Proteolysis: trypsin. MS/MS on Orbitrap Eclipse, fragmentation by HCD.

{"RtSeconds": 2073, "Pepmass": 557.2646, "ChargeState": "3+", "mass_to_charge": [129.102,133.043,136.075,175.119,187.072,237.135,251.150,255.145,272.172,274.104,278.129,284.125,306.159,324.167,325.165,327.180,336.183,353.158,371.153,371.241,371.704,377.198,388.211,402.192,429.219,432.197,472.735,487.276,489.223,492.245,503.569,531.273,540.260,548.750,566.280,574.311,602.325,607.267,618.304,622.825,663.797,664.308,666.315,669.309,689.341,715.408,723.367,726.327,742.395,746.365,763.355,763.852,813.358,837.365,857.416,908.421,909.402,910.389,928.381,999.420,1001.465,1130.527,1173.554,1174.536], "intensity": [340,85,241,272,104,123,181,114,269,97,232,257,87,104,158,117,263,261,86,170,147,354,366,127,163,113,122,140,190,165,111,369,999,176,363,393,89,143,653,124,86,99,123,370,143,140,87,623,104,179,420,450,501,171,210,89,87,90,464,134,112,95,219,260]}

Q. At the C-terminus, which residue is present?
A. Arginine, R.

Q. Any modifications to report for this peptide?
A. Negative.

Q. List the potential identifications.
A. LHHVSPADSGEYVCR
How sure: very high, 99%

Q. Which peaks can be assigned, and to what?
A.
540.26  y4
726.33  y6
813.36  y7
928.38  y8
574.31  b5
669.31  y5
388.21  b3
377.20  y3
175.12  y1
336.18  b6++
284.13  int(PAD)
136.08  imm Y
278.13  y2
857.42  b8
251.15  b2
492.25  b10-H2O++
429.22  b8++
371.70  b7++
487.28  b4
999.42  y9
237.14  int(HV)
472.74  b9++
327.18  b6-H2O++
187.07  int(AD)
324.17  int(HVS)
742.40  b7
274.10  int(ADS)
1130.53  b11
306.16  int(HVS-H2O)